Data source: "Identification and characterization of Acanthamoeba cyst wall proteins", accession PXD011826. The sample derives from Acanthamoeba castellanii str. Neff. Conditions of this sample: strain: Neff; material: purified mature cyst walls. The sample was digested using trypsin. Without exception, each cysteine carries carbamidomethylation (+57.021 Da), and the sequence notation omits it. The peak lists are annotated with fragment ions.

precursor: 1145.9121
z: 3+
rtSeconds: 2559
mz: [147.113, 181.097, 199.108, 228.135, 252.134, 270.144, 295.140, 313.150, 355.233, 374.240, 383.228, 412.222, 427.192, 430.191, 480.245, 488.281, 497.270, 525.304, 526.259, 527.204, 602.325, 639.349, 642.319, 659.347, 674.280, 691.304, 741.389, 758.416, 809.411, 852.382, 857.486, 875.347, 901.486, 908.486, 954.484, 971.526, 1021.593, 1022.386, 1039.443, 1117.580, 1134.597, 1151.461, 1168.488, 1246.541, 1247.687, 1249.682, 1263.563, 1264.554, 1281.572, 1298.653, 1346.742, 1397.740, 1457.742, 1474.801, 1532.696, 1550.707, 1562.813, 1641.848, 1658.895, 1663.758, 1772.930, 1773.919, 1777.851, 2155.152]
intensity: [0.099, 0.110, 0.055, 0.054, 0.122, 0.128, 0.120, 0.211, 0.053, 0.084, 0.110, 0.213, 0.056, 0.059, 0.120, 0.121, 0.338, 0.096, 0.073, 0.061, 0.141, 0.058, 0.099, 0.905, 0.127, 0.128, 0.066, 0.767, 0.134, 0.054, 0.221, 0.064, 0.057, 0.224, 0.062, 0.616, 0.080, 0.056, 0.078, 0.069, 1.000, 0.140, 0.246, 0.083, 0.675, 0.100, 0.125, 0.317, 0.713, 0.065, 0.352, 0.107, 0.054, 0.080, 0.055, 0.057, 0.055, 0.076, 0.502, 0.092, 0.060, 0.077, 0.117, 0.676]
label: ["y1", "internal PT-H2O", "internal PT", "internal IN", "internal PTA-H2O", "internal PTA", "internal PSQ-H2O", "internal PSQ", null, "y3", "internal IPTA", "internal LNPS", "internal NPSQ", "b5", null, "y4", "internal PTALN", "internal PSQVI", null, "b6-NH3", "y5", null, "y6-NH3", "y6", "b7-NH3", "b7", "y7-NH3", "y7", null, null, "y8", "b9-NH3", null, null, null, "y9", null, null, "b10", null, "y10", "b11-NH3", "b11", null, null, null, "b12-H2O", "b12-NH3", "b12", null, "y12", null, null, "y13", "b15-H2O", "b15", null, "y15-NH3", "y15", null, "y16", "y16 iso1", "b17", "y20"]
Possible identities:
1) GSGDINFSNFEIPTALNPSQVIYNVVGNNNIK 0.99
PTMs: none | Chemical formula: C152H235N41O50 | Calculated monoisotopic mass: 3434.7106 Da | Mass error: +1.1 ppm | Bonds covered: 19 of 31 | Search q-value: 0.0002 | Source protein: Choice-of-anchor A domain-containing protein (ACA1_164810, L8GRM4) | Taxon: Acanthamoeba castellanii | Measured neutral mass: 3434.714 Da | Order not fixed by the main ion series: G1-I5, N6-F7, S8-F10, P13-A15, P18-S19, V21-I22, N30-I31